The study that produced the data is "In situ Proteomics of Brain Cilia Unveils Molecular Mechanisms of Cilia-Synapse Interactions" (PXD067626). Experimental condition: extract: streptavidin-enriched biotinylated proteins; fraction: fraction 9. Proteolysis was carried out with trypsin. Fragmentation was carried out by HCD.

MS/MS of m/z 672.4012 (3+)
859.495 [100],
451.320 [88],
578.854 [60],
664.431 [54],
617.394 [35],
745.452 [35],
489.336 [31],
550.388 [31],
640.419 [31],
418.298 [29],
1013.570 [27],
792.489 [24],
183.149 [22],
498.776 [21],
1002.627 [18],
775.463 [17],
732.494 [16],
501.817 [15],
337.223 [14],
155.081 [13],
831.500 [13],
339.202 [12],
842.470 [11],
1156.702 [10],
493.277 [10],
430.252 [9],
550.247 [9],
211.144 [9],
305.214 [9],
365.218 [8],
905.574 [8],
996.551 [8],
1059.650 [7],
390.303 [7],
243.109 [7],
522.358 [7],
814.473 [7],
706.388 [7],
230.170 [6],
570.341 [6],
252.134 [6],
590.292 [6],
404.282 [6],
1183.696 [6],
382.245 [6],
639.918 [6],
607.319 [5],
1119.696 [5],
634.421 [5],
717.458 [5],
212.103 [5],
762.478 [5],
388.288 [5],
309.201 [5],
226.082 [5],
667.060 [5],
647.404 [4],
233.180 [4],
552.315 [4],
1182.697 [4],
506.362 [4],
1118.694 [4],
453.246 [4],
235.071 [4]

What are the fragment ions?
451.320 = y1 +K(tmtpro), 550.388 = y2 +V, 664.431 = y3 +N, 792.489 = y4 +Q, 905.574 = y5 +L, 1002.627 = y6 +P, 501.817 = y6^2, 1059.650 = y7 +G, 1156.702 = y8 +P, 578.854 = y8^2, 418.298 = b1 +(tmtpro)-L, 489.336 = b2 +A, 617.394 = b3 +Q, 745.452 = b4 +Q, 859.495 = b5 +N, 1013.570 = b7 +PG, 647.404 = y3-NH3, 775.463 = y4-NH3, 570.341 = y8-NH3^2, 842.470 = b5-NH3, 996.551 = b7-NH3, 390.303 = a1, 717.458 = a4, 831.500 = a5, 155.081 = internal PG, 183.149 = internal PL-CO, 211.144 = internal PL, 212.103 = internal NP, 243.109 = internal QN, 252.134 = internal PGP, 339.202 = internal PLQ, 365.218 = internal PGPL, 453.246 = internal PLQN, 493.277 = internal PGPLQ, 552.315 = internal PLQNV, 607.319 = internal PGPLQN, 305.214 = tag ion

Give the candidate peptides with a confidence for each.
(tmtpro)-LAQQNPGPLQNVK(tmtpro), probability 99%

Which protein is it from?
T-cell activation inhibitor, mitochondrial (TCAIM, Q66JZ4), residues 253 to 265.

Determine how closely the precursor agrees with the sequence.
The calculated m/z comes out at 672.4013, for an error of -0.1 ppm.